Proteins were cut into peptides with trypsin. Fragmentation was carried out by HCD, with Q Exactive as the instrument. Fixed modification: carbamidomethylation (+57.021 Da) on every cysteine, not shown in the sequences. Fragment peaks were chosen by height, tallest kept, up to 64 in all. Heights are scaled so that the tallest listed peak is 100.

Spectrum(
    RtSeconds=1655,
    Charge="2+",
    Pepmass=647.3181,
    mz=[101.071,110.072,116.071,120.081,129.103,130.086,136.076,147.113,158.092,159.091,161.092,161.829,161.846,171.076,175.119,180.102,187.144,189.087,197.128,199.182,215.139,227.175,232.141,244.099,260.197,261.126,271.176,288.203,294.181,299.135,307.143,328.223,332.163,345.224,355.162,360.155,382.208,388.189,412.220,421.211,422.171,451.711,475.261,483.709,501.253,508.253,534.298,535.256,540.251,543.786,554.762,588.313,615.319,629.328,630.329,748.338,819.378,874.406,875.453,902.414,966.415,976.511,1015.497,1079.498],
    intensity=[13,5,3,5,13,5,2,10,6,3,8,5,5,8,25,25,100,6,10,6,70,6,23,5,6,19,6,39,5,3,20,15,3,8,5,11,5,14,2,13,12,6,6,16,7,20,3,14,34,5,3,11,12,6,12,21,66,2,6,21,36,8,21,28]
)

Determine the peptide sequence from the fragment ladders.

For the precursor at m/z 647.3181 in charge state 2+, the neutral mass is 1292.622 Da.

From the C-terminus, the y series, with water plus one proton (19.018) as its origin:
y1 175.119: +156.101 = R
y2 232.141: +57.022 = G
y3 345.224: +113.083 = L/I
y5 588.313: +243.089 = a mass that would fit D + Q, or E + N, or G + W
y6 748.338: +160.025 = C(+57.02)
y7 819.378: +71.040 = A
y8 966.415: +147.037 = M(+15.99)
y9 1079.498: +113.083 = L/I
Remainder from the last y ion to MH+: 214.13 = a mass that would fit L/I + T

With a proton (1.007) as the starting point, the b ladder from the N-terminus reads:
b2 215.139: +214.132 = a mass that would fit L/I + T
b3 328.223: +113.084 = L/I
b4 475.261: +147.038 = M(+15.99)

The steps fix (214.132 Da)LM[Oxidation]AC(243.089 Da)LGR, where a mass stands for residues that they leave open. Any L could be I.

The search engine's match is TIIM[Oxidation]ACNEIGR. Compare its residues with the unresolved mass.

TI weighs 214.132, for the gap of 214.132.
NE weighs 243.086, for the gap of 243.089.
The whole peptide comes to 1292.622 Da, against 1292.622 measured.

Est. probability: 99%
Identified fragments:
a2: 187.144
b2: 215.139
y7: 819.378
y8: 966.415
y9^2+: 540.251
y9: 1079.498
y1: 175.119
y2: 232.141
y6: 748.338
y9-CH4SO: 1015.497
y8-CH4SO: 902.414
y9-CH4SO^2+: 508.253
int IM[Oxidation]: 261.126
y8^2+: 483.709
b3: 328.223
prec-CH4SO^2+: 615.319
y5: 588.313
b2-H2O: 197.128
y3: 345.224
int II: 227.175
int II-CO: 199.182
y8-CH4SO^2+: 451.711
b4: 475.261
y1-NH3: 158.092
int IM[Oxidation]A: 332.163